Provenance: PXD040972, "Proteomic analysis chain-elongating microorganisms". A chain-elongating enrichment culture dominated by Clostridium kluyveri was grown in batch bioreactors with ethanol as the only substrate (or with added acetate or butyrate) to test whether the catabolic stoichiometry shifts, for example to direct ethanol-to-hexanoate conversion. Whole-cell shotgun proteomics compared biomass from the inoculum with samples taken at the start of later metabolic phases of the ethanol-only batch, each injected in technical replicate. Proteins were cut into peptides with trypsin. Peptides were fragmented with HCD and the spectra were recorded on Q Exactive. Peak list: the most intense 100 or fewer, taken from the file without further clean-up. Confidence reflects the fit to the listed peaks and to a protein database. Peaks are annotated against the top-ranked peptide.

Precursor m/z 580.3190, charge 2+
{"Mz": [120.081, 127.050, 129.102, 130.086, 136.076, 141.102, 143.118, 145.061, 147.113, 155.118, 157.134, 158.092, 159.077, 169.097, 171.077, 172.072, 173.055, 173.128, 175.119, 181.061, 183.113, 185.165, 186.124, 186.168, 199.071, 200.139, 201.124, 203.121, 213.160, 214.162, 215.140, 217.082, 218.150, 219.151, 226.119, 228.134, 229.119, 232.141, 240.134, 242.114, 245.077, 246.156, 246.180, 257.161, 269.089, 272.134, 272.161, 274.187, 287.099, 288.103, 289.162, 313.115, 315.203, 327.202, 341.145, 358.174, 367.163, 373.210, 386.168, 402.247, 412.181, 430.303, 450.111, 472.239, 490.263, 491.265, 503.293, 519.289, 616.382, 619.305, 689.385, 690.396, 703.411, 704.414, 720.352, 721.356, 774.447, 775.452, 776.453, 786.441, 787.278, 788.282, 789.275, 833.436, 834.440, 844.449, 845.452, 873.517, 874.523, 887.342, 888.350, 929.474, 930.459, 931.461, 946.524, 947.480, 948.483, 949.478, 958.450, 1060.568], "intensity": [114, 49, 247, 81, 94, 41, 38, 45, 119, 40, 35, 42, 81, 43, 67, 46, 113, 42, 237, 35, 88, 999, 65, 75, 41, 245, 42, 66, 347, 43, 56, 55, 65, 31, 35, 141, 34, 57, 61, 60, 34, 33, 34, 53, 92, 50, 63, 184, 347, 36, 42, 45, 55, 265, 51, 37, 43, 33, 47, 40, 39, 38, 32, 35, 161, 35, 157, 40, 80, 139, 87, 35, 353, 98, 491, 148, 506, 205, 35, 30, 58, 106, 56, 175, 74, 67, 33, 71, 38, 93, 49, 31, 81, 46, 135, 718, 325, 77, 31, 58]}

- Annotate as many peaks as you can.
  y1 +R at 175.119; y2 +V at 274.187; y4 +SE at 490.263; y5 +E at 619.305; y6 +T at 720.352; y7 +I at 833.436; y8 +N at 947.480; y9 +I at 1060.568; b2 +VI at 213.160; b3 +N at 327.202; y1-NH3 at 158.092; y2-NH3 at 257.161; y8-H2O at 929.474; y8-NH3 at 930.459; a2 at 185.165; a2 M+1 at 186.168; b2 M+1 at 214.162; y4 M+1 at 491.265; y6 M+1 at 721.356; y7 M+1 at 834.440; y8-NH3 M+1 at 931.461; y8 M+1 at 948.483

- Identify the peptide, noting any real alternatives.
  VINITESEVR (confidence 99%)

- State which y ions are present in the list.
  y1, y2, y4, y5, y6, y7, y8 and y9.

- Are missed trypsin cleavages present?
  Zero missed sites.

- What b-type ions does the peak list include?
  b2 and b3.